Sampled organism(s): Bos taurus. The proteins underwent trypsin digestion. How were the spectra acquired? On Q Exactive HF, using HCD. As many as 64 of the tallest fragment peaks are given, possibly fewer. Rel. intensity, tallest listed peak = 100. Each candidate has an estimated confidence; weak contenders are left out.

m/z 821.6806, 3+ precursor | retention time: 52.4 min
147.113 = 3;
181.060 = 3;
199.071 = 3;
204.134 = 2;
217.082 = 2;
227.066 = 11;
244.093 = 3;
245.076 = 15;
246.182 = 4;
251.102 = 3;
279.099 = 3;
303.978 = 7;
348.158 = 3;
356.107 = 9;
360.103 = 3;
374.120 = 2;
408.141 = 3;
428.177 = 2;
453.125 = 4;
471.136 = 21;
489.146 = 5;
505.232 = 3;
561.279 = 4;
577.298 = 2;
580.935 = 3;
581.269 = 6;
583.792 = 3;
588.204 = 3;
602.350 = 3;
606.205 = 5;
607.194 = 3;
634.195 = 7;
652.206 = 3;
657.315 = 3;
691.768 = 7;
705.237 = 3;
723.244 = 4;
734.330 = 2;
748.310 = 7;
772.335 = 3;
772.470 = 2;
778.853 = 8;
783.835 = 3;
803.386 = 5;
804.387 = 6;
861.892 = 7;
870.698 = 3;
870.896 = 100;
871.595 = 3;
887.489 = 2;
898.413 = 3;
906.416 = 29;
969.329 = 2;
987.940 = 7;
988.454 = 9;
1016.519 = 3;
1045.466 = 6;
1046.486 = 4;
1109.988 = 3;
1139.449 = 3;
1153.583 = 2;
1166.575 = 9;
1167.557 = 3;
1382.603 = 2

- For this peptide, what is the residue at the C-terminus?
  Lysine (K).

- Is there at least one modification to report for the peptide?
  Yes, as follows: carbamidomethylation on C12.

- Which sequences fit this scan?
  EDEDYAPSGGEC[+57.0215]HEDAVNELVK
Assignment confidence: near certain, 99%

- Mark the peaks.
  147.113: y1
217.082: a2
227.066: b2-H2O
244.093: internal-NE
245.076: b2
246.182: y2
251.102: internal-DY-CO
279.099: internal-DY
356.107: b3-H2O
360.103: internal-DED
374.120: b3
408.141: internal-EDY
428.177: internal-PSGGE
471.136: b4-H2O
489.146: b4
577.298: y10++
602.350: y5
634.195: b5-H2O
652.206: b5
657.315: y11++
705.237: b6-H2O
723.244: b6
772.470: y7
778.853: y14++
861.892: y16-H2O++
870.896: y16++
887.489: y8
906.416: y17++
987.940: y18++
1016.519: y9
1045.466: y19++
1109.988: y20++
1153.583: y10

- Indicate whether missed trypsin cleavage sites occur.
  No.

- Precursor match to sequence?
  Theory gives m/z 821.6799; the error is then +0.8 ppm.

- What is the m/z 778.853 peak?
  m/z 778.853 is assigned as y14++, that is, the last 14 residues (GGECHEDAVNELVK), charge 2+.

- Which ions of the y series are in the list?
  y1, y2, y5, y7, y8, y9, y10, y11, y14, y16, y17, y18, y19 and y20.